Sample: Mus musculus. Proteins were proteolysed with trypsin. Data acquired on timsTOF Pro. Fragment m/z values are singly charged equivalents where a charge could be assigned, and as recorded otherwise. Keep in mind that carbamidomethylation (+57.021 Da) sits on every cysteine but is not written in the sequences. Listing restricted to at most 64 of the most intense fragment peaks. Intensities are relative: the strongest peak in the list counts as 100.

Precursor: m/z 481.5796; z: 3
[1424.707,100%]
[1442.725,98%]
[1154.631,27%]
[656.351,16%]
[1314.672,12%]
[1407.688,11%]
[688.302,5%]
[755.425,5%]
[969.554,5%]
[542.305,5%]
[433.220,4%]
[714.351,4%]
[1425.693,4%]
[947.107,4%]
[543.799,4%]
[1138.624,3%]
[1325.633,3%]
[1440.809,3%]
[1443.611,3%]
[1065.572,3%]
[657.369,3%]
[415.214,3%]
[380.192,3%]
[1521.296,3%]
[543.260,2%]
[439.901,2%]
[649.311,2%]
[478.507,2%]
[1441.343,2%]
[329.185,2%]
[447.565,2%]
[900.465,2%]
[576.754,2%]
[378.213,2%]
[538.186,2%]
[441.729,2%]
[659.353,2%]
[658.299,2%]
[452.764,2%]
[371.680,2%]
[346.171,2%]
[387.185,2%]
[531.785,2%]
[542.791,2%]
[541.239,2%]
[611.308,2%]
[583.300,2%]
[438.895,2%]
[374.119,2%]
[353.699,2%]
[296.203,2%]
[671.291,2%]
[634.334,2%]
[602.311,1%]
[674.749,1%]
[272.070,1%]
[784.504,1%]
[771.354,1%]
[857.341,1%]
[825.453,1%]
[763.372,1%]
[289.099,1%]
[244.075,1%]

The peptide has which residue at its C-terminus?
Lysine [K].

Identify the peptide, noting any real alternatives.
QCANK(+86.04)VLQHMK
Match confidence: good, 90%

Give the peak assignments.
y3 415.214
y4 543.260
y5 656.351
y6 755.425
y6^2 378.213
y7 969.554
y8^2 542.305
y9 1154.631
y10 1314.672
y10^3 438.895
b2 289.099
b5 688.302
b7 900.465
b9^2 583.300
y10-NH3^2 649.311
b2-NH3 272.070
b5-NH3 671.291
b7-H2O^2 441.729
p 1442.725